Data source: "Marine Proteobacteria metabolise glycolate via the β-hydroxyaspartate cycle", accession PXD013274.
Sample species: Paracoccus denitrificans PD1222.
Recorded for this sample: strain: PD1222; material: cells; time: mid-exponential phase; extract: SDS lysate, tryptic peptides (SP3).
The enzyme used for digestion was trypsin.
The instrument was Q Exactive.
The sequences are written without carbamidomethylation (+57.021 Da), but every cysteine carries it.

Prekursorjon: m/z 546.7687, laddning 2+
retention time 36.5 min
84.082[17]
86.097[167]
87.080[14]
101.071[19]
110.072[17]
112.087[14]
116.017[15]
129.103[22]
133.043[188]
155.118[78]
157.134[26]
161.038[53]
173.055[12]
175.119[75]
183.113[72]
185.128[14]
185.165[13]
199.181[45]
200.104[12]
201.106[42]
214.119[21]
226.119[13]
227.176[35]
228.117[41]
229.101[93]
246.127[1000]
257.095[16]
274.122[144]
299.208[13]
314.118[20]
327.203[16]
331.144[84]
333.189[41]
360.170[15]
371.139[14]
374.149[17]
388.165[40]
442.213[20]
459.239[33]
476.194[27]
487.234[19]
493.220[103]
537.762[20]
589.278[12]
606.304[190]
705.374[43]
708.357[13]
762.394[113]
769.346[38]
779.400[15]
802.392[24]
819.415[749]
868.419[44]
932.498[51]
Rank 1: CLGGVICGTR
Confidence: 0.99
Chemical formula: C43H77N15O14S2
Precursor error: +1.2 ppm
Intensity explained: 79%
Bonds covered: 8 of 9
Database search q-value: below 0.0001
Measured neutral mass: 1091.523 Da
Stretches of unproven order: G8-T9
Fragment matches:
| m/z | ion |
|---|---|
| 246.127 | a2 |
| 819.415 | y8 |
| 606.304 | y5 |
| 133.043 | a1 |
| 86.097 | L/I immonium |
| 274.122 | b2 |
| 762.394 | y7 |
| 493.220 | y4 |
| 331.144 | b3 |
| 175.119 | y1 |
| 932.498 | y9 |
| 705.374 | y6 |
| 333.189 | y3 |
| 388.165 | b4 |
| 459.239 | a5 |
| 476.194 | y4-17 |
| 802.392 | y8-17 |
| 214.119 | internal GGV |
| 537.762 | prec-18^2+ |
| 487.234 | b5 |
| 327.203 | internal LGGV |
| 360.170 | a4 |
| 112.087 | R-17 immonium |
| 589.278 | y5-17 |